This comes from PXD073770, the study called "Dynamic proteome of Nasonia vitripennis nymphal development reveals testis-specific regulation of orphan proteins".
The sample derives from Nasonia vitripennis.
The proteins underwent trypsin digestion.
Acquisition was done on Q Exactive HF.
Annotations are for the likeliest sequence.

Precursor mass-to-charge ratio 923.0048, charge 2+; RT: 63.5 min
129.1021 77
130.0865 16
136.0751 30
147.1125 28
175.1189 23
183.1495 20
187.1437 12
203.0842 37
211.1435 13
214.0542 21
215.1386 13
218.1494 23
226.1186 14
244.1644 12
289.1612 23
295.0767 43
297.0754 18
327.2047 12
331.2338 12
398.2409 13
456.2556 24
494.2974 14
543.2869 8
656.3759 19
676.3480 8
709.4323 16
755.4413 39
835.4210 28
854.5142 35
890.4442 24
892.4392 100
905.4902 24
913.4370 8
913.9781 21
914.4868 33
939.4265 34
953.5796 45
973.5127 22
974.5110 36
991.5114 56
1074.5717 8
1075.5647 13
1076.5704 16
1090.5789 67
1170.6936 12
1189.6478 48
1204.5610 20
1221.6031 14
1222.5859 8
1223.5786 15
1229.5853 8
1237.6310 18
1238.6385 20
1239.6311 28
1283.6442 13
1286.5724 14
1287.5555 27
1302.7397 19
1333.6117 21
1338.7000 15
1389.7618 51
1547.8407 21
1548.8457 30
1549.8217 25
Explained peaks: y1 (147.1125); y2 (218.1494); y3 (331.2338); y4 (494.2974); y7 (835.4210); y8 (892.4392); y9 (991.5114); y10 (1090.5789); y11 (1189.6478); y12 (1302.7397); y13 (1389.7618); b4 (456.2556); b5 (543.2869); b6 (656.3759); b7 (755.4413); b8 (854.5142); b9 (953.5796); y1-H2O (129.1021); y1-NH3 (130.0865); b2-NH3 (226.1186); prec-NH3++ (914.4868); Y immonium (136.0751)
Ranking:
1) KNNVSLVVVGPEDYLAK	90%
PTMs: none
Monoisotopic mass: 1844.0044 Da
Precursor error: -5.0 ppm
Bond coverage: 11 of 16
Source protein: Trifunctional purine biosynthetic protein adenosine-3 (A0A7M7G3M4)
Residues: 66-82
Observed mass: 1843.995 Da
Order not shown by the fragments: K1-V4, P11-D13